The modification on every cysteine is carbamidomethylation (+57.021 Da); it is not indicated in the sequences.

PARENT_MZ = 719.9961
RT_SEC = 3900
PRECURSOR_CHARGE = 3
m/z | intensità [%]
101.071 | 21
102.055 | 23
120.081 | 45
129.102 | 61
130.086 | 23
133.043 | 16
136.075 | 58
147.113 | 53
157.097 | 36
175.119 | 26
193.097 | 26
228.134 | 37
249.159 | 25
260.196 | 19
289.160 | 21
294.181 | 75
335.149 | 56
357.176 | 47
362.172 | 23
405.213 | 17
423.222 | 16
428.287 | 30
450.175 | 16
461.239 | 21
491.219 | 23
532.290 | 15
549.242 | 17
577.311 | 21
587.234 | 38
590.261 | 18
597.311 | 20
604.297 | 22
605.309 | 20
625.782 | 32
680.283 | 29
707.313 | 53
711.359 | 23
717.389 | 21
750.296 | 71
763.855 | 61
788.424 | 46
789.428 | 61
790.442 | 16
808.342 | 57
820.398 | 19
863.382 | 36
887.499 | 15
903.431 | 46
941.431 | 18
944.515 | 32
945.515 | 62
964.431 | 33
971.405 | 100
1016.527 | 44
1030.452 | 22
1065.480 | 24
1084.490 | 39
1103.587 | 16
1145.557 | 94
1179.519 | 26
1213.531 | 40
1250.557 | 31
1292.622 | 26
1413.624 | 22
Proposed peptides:
1) VGSDCILYANTTIYHDCR | 99%
Elemental formula: C91H140N26O31S2
Matched intensity: 33%
Backbone bonds with an ion: 14 of 17
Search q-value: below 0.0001
Protein's organism: Bacteroides intestinalis
Precursor neutral mass: 2156.966 Da
Order not fixed by the main ion series: V1-G2, S3-C5
Assignments:
129.102  a2
133.043  immonium C(cam)
136.075  immonium Y
157.097  b2
175.119  y1
335.149  y2
450.175  y3
587.234  y4
590.261  y9++
625.782  y10++
707.313  y11++
750.296  y5
763.855  y12++
820.398  y13++
863.382  y6
964.431  y7
1065.480  y8
1179.519  y9
1250.557  y10
1413.624  y11
Likely co-fragmented peptide: FRLDNQEIEFK [z=2] - y1 147.113, y2 294.181, y3 423.222, b4 532.290, b7 903.431, b9 1145.557, b10 1292.622

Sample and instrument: The study asks how gut Bacteroides and Parabacteroides hosts adapt to persistent phage infection (crAss-like and other phages), allowing phage and host to coexist. Four phage-host pairs were serially co-cultured with phage, or without phage as controls, for 5 days in FAB medium, with 4 biological replicates each. Cell pellets and culture supernatants were collected at mid-log phase on day 5 for proteomics. Digested with trypsin. Instrument: Orbitrap Exploris 480; fragmentation: HCD.